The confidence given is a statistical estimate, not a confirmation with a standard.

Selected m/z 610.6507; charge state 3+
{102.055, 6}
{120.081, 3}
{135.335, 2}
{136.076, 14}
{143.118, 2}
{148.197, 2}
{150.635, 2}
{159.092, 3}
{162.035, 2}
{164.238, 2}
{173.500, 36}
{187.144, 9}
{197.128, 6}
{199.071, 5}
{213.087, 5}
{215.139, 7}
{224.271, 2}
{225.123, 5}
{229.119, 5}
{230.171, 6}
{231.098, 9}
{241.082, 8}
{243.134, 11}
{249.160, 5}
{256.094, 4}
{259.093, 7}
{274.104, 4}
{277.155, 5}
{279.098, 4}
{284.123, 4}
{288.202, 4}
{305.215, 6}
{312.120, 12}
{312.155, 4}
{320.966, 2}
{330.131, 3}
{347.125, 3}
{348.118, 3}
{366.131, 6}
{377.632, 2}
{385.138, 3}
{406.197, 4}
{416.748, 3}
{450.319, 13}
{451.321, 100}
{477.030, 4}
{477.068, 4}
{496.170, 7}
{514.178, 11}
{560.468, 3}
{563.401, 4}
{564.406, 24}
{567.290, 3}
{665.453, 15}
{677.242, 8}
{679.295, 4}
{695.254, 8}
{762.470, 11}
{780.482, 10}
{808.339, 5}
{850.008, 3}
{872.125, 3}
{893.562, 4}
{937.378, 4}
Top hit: EEASDYLELDTIK(+304.21), 99%
Formula: C74[13C]7H129N15[15N]2O30; Theoretical neutral mass: 1828.9267 Da; Precursor error: +2.0 ppm; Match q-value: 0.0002; Source protein: Endoplasmin (Hsp90b1, P08113); Protein's organism: Mus musculus; Neutral mass: 1828.930 Da
Peak assignments:
- y1, 451.321
- y2, 564.406
- y3, 665.453
- imm. Y, 136.076
- b3-H2O, 312.120
- b5-H2O, 514.178
- y4-H2O, 762.470
- int(LE), 243.134
- y4, 780.482
- a2, 231.098
- int(TI-CO), 187.144
- b6-H2O, 677.242
- b6, 695.254
- b2-H2O, 241.082
- b2, 259.093
- int(TI), 215.139
- a1, 102.055
- int(SDY), 366.131
- int(TI-H2O), 197.128
- tag ion, 305.215
- int(LD), 229.119
- int(YL), 277.155
- b7, 808.339
- int(LE-H2O), 225.123
- int(YL-CO), 249.160
- int(ASD), 274.104
- int(DY), 279.098
- int(YLE), 406.197
- b8, 937.378
- y5, 893.562
- int(ASD-H2O), 256.094
- b3, 330.131
- int(SDY-H2O), 348.118

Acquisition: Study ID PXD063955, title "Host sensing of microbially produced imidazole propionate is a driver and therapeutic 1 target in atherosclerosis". The origin of the sample is Mus musculus. The digestion used trypsin. The instrument in this experiment was Orbitrap Fusion; ions were fragmented by HCD.